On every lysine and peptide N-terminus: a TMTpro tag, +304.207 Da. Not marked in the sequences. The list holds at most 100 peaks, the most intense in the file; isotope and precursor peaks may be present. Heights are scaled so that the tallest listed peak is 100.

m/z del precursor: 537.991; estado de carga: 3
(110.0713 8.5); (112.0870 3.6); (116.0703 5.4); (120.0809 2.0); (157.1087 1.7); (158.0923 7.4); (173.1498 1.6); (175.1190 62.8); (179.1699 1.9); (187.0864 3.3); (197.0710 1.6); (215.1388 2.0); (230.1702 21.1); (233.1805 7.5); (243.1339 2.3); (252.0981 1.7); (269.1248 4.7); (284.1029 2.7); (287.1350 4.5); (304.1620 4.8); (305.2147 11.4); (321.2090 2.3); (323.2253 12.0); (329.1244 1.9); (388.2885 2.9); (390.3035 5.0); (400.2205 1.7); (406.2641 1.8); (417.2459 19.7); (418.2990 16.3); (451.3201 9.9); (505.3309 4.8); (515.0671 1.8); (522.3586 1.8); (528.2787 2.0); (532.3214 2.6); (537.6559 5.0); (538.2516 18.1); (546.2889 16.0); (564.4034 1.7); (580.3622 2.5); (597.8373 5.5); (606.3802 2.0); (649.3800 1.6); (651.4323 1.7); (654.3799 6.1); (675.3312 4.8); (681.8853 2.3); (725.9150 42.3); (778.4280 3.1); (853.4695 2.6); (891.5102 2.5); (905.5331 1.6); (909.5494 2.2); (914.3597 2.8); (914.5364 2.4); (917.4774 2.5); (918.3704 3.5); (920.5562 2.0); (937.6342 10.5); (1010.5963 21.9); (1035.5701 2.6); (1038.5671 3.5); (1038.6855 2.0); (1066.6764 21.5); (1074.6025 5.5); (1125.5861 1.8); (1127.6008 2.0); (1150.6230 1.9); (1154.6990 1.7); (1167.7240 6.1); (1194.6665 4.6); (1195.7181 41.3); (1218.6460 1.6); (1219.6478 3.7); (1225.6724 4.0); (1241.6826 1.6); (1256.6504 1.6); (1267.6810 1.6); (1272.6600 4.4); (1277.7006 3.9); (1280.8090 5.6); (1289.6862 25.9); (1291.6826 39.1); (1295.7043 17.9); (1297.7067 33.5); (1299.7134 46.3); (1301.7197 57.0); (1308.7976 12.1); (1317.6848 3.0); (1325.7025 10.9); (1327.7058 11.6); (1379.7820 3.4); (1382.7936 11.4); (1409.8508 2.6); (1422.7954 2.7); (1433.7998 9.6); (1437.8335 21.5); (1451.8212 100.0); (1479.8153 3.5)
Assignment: LSKEEIER [confident, 99%]
Matched intensity: 32%
Neutral mass: 1610.951 Da
Interpreted peaks:
- 112.0870: R-NH3 immonium
- 157.1087: y1-H2O
- 158.0923: y1-NH3
- 175.1190: y1
- 287.1350: y2-NH3
- 304.1620: y2
- 305.2147: whole tag
- 390.3035: a1
- 400.2205: y3-NH3
- 417.2459: y3
- 418.2990: b1
- 505.3309: b2
- 528.2787: y4-H2O
- 546.2889: y4
- 597.8373: y7^2
- 649.3800: internal SKE
- 675.3312: y5
- 778.4280: internal SKEE
- 937.6342: b3
- 1038.6855: a4
- 1066.6764: b4
- 1167.7240: a5
- 1194.6665: y7
- 1195.7181: b5
- 1280.8090: a6
- 1308.7976: b6
- 1409.8508: a7
- 1437.8335: b7

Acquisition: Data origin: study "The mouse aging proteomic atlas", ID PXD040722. Sampled organism(s): Mus musculus. Conditions of this sample: strain: C57BL/6J; genotype: wild type; mixed in run: ages 6, 15, 24 and 30 months. Cleavage enzyme: trypsin. The spectra were recorded on Orbitrap Fusion Lumos.